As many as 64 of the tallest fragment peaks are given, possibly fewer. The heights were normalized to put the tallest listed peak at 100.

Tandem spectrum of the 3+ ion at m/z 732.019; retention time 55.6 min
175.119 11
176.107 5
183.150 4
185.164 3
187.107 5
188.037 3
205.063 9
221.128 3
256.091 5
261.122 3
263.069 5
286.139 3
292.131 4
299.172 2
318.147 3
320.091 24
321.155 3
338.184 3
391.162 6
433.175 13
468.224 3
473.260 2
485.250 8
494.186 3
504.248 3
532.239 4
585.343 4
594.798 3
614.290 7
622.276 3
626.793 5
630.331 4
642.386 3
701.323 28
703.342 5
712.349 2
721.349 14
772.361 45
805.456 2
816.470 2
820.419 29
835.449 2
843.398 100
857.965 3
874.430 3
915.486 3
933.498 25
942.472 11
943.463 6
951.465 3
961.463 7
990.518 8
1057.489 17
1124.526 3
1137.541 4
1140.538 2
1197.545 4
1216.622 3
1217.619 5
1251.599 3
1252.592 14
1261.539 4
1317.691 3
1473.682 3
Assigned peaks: 175.12 is y1; 205.06 is int(GM(+15.99)); 263.07 is int(M(+15.99)D); 286.14 is int(DVA); 292.13 is b3; 318.15 is int(IGM(+15.99)); 320.09 is int(GM(+15.99)D); 321.16 is y2-NH3; 338.18 is y2; 433.18 is int(IGM(+15.99)D); 468.22 is y3-NH3; 485.25 is y3; 494.19 is b5; 614.29 is y4; 622.28 is b6; 626.79 is b12²⁺; 701.32 is y5; 703.34 is b7-H2O; 721.35 is b7; 772.36 is y6; 820.42 is b8; 843.40 is y7; 915.49 is b9-H2O; 933.50 is b9; 942.47 is y8; 943.46 is y17-NH3²⁺; 990.52 is b10; 1057.49 is y9; 1137.54 is b11; 1197.55 is y11-CH4SO; 1252.59 is b12; 1261.54 is y11; 1473.68 is y13
Proposed sequence: AGYSDKVVIGM(+15.99)DVAASEFYR (confidence 99%)
Modifications: oxidation on M11
Calculated mass: 2193.0412 Da
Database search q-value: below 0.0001
Source protein: Alpha-enolase (ENO1, Q9XSJ4)
Location: 234-253
Neutral mass: 2193.035 Da
Residues the ladder does not order: A1-Y3, S4-D5

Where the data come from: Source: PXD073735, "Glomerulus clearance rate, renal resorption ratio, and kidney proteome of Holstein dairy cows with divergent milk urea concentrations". The sample material stems from Bos taurus. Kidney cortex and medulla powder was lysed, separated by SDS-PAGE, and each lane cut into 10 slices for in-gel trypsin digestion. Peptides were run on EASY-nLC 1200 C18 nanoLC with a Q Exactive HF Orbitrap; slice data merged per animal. Experimental condition: strain: German Holstein; material: kidney cortex and medulla; medium: total mixed ration, 15% crude protein. Proteins were digested with trypsin. These spectra were measured on Q Exactive HF.